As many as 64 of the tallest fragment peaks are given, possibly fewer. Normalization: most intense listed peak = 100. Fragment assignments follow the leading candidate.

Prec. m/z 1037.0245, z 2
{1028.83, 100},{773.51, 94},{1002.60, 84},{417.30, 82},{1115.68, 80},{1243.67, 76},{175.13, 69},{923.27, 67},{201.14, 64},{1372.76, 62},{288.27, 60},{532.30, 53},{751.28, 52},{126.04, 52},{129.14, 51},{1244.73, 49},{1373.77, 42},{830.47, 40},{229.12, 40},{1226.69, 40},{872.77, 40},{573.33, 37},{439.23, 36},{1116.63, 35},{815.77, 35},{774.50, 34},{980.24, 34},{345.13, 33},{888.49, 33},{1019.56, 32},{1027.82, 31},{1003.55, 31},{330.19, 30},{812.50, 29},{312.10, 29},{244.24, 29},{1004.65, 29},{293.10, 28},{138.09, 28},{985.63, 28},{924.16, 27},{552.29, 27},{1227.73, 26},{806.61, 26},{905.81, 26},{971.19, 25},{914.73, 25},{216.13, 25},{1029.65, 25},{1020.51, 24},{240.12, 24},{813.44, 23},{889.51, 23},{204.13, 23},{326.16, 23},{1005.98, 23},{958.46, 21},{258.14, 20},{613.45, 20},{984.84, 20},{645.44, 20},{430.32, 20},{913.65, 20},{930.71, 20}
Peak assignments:
175.13  y1
201.14  a2
229.12  b2
288.27  y2
312.10  b3-H2O
330.19  b3
417.30  y3
532.30  y4
573.33  b5
613.45  y10-H2O++
645.44  y5
751.28  y12++
773.51  y6
774.50  y6 isotope
806.61  y13-H2O++
812.50  b7-H2O
815.77  y13++
830.47  b7
872.77  y14++
888.49  y7
889.51  y7 isotope
923.27  y15++
958.46  b8
985.63  y8-NH3
1002.60  y8
1003.55  y8 isotope
1027.82  prec-H2O++
1115.68  y9
1116.63  y9 isotope
1243.67  y10
1244.73  y10 isotope
1372.76  y11
1373.77  y11 isotope
Suggested sequence: DITNEKEQLNDKIDELR
Est. probability: 99%
Mods: none; Molecular formula: C86H145N25O34; Calculated mass: 2072.0386 Da; Precursor error: -2.0 ppm; Bonds covered: 15 of 16; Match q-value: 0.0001; From protein: Uncharacterized protein (A0A913WWE5); Precursor neutral mass: 2072.034 Da

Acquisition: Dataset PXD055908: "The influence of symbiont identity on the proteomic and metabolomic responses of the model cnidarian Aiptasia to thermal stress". The biological source of the sample is Exaiptasia diaphana. The sample: material: host tissue fraction (symbionts removed). enzyme=trypsin. Precursors were fragmented using HCD; instrument: Orbitrap Fusion Lumos. Low-resolution MS/MS; allow 0.5 m/z on fragment masses.